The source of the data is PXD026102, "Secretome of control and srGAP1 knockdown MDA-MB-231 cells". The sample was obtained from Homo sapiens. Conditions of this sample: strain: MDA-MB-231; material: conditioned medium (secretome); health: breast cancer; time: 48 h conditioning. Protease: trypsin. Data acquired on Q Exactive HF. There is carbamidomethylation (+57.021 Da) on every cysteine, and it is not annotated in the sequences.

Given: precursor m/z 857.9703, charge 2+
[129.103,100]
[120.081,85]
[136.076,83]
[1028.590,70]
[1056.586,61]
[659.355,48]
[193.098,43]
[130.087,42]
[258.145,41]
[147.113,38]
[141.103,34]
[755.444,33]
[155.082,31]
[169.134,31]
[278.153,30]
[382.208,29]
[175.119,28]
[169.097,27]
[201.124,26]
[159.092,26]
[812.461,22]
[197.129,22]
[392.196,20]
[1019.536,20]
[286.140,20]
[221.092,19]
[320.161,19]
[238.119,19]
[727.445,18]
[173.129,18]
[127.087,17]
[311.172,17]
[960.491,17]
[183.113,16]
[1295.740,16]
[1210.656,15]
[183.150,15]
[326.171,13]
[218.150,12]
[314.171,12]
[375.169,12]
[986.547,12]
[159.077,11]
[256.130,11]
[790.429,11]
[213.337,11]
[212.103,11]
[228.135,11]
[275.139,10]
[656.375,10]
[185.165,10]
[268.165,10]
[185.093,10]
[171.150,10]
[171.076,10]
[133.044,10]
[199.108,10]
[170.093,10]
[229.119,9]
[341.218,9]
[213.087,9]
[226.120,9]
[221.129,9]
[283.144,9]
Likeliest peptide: GRELSLVGPFPGLNMK 0.99
Chemical formula: C77H127N21O21S | Mass error: +1.4 ppm | Share of listed intensity explained: 44% | Backbone bonds with an ion: 8 of 15 | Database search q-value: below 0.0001 | Source protein: Probable serine carboxypeptidase CPVL (CPVL, Q9H3G5) | Organism: Homo sapiens | Measured neutral mass: 1713.926 Da
Ion assignments: 147.113 [y1], 278.153 [y2], 392.196 [y3], 659.355 [y6], 960.491 [y9], 656.375 [b6], 755.444 [b7], 812.461 [b8], 1056.586 [b10], 1210.656 [b12], 129.103 [y1-H2O], 130.087 [y1-NH3], 375.169 [y3-NH3], 727.445 [a7], 1028.590 [a10], 268.165 [internal PGL], 382.208 [internal PGLN], 120.081 [immonium F]